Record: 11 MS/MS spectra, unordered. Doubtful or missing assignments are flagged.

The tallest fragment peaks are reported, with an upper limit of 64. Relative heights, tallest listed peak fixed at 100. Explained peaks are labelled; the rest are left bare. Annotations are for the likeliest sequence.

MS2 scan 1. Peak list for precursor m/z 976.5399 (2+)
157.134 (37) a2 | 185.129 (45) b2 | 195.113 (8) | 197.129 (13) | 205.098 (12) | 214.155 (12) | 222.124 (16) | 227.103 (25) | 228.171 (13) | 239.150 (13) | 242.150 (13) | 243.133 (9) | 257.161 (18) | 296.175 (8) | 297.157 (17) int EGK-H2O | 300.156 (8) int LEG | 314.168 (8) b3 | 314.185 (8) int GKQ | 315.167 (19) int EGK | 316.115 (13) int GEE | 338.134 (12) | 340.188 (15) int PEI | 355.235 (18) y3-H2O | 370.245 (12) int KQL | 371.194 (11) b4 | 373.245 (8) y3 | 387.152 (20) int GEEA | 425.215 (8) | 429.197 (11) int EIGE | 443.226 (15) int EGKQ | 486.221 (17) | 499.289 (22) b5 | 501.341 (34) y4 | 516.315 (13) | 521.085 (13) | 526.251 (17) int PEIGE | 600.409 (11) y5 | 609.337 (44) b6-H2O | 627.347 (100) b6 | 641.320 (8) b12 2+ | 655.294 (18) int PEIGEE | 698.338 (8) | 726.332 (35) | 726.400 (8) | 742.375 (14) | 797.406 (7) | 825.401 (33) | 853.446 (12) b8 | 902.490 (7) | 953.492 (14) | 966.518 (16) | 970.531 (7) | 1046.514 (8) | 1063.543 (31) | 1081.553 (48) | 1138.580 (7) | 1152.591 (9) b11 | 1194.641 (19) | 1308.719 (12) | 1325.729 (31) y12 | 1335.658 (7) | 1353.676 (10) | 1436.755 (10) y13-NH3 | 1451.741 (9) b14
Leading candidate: ALEGKQPEIGEEAVKQLL
Confidence: 99%
Specificity: one end was not made by the enzyme
Order not shown by the fragments: A1-L2, P7-E8, I9-E11, Q16-L18

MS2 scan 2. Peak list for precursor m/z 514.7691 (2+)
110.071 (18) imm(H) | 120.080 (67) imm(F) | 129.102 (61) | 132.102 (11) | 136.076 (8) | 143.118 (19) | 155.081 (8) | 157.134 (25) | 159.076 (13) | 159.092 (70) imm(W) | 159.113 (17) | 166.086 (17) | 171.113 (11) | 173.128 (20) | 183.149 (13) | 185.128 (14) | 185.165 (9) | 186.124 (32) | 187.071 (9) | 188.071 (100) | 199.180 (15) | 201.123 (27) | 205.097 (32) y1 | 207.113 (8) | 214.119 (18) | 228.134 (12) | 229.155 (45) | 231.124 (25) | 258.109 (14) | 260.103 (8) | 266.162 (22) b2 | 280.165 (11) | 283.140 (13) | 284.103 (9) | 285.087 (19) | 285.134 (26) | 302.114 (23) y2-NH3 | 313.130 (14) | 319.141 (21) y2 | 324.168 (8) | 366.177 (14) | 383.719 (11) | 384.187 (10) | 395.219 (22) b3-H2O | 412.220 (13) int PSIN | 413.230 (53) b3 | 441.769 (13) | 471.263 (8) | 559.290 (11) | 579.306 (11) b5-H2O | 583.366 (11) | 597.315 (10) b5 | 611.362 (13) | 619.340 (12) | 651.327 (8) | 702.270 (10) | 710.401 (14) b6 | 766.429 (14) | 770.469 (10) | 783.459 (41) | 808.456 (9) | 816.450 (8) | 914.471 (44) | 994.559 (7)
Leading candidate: KHFPSINW
Confidence: 99%
Protein's organism: Caenorhabditis elegans
Specificity: one end was not made by the enzyme
Order not shown by the fragments: K1-H2, P4-S5

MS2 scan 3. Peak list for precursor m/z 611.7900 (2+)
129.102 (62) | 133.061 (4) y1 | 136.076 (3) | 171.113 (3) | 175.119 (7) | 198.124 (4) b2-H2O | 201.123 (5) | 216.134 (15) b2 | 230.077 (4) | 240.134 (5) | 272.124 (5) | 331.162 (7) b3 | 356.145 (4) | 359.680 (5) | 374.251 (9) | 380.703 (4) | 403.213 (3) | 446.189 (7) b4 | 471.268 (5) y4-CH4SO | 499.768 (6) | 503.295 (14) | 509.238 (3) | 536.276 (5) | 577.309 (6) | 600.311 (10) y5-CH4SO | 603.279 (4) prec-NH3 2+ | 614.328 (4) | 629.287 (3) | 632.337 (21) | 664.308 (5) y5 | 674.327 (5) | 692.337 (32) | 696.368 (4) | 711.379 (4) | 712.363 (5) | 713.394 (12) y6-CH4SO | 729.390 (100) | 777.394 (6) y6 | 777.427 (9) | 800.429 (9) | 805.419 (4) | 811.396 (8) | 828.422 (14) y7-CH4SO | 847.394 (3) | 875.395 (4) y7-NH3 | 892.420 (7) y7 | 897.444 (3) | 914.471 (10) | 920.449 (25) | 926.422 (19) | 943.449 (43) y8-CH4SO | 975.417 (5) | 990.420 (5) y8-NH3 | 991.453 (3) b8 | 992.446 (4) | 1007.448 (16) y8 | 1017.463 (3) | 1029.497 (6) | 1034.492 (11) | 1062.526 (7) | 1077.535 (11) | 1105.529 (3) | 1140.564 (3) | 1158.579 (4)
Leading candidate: SKDDIERM(ox)VN
Confidence: 90%
Protein's organism: Caenorhabditis elegans
Specificity: one end was not made by the enzyme
Order not shown by the fragments: S1-K2, E6-M8

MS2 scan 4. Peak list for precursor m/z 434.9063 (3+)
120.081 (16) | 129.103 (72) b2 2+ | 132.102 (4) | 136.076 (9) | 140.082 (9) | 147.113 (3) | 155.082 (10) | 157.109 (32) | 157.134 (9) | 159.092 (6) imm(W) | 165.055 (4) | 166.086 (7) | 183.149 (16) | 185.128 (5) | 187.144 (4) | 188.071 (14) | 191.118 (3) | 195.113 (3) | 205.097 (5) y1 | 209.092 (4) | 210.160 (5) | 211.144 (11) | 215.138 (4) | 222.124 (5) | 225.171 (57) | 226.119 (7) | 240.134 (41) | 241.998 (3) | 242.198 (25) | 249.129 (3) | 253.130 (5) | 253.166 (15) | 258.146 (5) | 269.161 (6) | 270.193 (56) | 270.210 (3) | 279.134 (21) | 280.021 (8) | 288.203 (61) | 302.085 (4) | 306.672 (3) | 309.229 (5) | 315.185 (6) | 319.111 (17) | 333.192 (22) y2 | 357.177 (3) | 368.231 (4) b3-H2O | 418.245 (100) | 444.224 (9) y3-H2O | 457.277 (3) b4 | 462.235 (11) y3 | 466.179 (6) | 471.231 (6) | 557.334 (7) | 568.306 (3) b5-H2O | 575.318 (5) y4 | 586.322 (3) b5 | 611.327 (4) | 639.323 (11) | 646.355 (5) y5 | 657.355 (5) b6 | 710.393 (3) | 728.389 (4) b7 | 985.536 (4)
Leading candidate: KKEAEAAIEKW
Confidence: 99%
Protein's organism: Caenorhabditis elegans
Specificity: one end was not made by the enzyme
Order not shown by the fragments: E3-A4

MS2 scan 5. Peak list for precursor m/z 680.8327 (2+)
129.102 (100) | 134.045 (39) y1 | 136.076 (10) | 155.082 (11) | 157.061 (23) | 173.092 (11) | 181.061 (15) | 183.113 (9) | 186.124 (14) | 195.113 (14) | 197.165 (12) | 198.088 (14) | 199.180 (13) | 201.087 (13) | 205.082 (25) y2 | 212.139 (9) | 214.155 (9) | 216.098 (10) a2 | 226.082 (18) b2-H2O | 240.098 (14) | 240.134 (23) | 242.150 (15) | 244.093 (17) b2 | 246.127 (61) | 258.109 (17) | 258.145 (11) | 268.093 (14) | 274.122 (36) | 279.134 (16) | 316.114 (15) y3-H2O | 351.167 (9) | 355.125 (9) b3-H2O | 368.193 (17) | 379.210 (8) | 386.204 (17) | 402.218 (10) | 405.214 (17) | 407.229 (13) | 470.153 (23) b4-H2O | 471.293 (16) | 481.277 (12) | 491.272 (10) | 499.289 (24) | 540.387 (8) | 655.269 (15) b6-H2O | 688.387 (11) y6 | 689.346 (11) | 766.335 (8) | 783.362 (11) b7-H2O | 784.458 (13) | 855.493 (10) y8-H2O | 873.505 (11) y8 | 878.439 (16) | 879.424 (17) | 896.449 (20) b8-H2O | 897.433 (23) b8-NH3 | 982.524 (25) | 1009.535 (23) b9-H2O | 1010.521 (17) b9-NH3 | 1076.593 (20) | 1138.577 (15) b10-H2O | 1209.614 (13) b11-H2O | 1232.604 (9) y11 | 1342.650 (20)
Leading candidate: QDEDGKKLIEAD
Confidence: 99%
Protein's organism: Caenorhabditis elegans
Specificity: one end was not made by the enzyme
Order not shown by the fragments: E3-D4, G5-K6, K7-E10

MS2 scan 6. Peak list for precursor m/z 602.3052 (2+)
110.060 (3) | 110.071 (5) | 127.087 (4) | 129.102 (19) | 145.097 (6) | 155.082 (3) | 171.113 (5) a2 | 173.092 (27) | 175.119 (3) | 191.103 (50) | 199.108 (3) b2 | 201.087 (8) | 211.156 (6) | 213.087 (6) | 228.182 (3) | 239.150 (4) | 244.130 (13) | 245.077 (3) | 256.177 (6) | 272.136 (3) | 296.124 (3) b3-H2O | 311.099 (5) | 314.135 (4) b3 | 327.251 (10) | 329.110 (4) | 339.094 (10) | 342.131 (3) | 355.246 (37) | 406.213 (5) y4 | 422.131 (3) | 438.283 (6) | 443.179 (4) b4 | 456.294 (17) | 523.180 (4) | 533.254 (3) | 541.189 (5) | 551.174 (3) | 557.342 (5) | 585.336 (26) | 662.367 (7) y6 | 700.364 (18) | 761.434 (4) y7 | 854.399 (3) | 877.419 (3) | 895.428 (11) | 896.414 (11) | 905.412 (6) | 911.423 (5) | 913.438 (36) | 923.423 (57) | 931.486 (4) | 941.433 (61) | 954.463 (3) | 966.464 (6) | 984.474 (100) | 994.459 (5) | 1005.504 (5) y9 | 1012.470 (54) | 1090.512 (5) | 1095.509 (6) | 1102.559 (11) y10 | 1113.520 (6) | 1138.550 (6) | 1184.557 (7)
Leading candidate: TPDEVKQKAGM
Confidence: 70%

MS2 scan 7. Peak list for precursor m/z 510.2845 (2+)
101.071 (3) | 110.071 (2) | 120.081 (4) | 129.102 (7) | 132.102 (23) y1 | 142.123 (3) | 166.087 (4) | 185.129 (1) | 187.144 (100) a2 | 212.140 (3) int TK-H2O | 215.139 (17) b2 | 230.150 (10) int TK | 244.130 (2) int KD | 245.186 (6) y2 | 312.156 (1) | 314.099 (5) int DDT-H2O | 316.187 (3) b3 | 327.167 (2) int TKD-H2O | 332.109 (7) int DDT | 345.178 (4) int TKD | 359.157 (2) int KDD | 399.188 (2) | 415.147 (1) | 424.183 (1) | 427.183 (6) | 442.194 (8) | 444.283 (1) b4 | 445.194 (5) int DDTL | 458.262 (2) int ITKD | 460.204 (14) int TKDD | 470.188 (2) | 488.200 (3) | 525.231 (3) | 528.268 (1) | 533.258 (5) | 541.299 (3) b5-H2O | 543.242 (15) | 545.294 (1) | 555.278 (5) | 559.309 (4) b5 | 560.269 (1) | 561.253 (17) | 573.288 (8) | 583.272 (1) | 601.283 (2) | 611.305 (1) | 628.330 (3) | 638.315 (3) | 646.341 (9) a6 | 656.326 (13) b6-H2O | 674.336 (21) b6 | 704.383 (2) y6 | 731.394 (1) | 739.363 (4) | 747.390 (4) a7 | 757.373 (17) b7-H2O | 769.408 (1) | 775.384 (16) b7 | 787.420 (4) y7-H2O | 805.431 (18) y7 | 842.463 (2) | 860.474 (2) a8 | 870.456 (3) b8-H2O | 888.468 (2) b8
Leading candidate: TITKDDTLL
Confidence: 99%
Specificity: one end was not made by the enzyme
Order not shown by the fragments: T1-I2

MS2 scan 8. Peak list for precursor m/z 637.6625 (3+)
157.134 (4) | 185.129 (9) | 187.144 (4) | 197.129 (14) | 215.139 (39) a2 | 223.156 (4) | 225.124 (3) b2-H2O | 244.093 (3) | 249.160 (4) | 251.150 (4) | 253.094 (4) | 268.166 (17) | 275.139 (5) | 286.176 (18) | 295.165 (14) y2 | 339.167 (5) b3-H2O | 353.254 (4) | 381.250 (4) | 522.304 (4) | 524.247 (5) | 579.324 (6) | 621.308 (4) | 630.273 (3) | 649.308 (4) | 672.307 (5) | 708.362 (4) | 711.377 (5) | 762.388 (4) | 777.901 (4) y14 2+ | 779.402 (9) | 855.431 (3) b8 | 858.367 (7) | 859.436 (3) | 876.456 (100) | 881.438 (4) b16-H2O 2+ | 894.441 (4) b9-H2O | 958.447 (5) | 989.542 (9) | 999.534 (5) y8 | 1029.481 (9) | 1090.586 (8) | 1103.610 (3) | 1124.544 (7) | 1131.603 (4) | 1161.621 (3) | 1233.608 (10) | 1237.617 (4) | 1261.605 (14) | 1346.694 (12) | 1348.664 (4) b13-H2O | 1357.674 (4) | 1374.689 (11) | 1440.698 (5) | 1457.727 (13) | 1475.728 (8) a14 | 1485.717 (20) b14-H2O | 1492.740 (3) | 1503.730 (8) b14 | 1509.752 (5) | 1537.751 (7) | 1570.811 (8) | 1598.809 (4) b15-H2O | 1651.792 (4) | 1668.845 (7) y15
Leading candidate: EINEGRGVGPNKDHIYL
Confidence: 90%
Protein's organism: Caenorhabditis elegans
Specificity: one end was not made by the enzyme
Order not shown by the fragments: E1-I2, E4-V8, P10-H14, Y16-L17

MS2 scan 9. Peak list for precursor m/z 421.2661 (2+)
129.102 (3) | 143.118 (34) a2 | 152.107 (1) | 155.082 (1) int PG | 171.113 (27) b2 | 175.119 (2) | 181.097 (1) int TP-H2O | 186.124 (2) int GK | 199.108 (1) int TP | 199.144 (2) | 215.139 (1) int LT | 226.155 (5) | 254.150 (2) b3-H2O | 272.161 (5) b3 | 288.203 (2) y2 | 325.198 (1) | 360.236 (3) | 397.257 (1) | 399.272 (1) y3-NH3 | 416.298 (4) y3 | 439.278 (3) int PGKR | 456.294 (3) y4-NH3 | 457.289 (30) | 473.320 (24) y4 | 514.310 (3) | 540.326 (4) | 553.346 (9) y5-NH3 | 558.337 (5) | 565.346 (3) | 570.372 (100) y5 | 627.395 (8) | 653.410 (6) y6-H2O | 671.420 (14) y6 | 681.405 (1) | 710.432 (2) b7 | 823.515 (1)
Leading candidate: GLTPGKRL
Confidence: 99%
Protein's organism: Caenorhabditis elegans
Specificity: one end was not made by the enzyme
Order not shown by the fragments: G1-L2

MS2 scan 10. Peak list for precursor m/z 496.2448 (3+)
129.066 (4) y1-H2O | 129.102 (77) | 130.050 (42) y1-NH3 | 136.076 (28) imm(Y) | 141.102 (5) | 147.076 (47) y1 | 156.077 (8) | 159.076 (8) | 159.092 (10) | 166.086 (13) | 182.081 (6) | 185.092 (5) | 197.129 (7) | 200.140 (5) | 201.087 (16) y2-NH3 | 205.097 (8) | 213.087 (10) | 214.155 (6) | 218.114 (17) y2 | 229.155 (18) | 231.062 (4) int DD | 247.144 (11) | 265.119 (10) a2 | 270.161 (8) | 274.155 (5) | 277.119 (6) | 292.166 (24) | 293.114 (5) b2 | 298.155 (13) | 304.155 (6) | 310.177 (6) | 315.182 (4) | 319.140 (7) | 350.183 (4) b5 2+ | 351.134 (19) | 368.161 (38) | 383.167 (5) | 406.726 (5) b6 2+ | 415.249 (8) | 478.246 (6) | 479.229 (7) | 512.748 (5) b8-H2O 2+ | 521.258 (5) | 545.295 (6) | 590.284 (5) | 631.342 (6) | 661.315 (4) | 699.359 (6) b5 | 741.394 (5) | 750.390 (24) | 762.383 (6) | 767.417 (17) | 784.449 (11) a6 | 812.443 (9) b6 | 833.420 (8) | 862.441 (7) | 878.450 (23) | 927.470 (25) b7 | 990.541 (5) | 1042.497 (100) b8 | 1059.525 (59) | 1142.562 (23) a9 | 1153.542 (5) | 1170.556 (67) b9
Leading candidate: YEHRLIDDQVAQ
Confidence: 90%
Protein's organism: Caenorhabditis elegans
Specificity: one end was not made by the enzyme
Order not shown by the fragments: Y1-E2, H3-L5

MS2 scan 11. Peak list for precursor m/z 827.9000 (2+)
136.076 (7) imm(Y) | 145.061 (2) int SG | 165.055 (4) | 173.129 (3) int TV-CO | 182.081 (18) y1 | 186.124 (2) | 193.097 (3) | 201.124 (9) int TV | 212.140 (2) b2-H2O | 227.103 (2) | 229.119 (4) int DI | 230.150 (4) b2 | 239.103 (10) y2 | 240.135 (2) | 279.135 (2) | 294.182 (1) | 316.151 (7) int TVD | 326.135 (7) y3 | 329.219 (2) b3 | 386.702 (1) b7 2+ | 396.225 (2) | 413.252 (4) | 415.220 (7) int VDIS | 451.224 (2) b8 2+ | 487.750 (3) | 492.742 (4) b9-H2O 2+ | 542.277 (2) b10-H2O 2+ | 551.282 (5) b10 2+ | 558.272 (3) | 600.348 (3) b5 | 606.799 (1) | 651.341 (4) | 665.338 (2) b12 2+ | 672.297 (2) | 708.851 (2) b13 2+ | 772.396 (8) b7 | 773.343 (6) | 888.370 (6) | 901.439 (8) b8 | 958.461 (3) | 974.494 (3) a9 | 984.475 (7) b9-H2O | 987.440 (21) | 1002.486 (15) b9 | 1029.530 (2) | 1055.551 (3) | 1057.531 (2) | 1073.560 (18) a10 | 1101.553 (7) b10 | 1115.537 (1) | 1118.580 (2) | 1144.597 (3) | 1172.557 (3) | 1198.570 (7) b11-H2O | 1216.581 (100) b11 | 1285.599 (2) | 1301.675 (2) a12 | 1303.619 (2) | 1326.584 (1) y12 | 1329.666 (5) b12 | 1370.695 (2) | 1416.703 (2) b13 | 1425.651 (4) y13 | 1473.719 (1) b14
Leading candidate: TKVDRGDETVDISGY
Confidence: 99%
Protein's organism: Caenorhabditis elegans
Specificity: one end was not made by the enzyme
Order not shown by the fragments: T1-K2, D4-R5, G6-D7

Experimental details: Species sampled: Caenorhabditis elegans. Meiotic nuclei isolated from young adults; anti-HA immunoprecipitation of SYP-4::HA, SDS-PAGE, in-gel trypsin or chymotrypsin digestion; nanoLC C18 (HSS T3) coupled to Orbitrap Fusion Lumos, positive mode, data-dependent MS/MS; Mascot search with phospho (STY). Enzyme: chymotrypsin.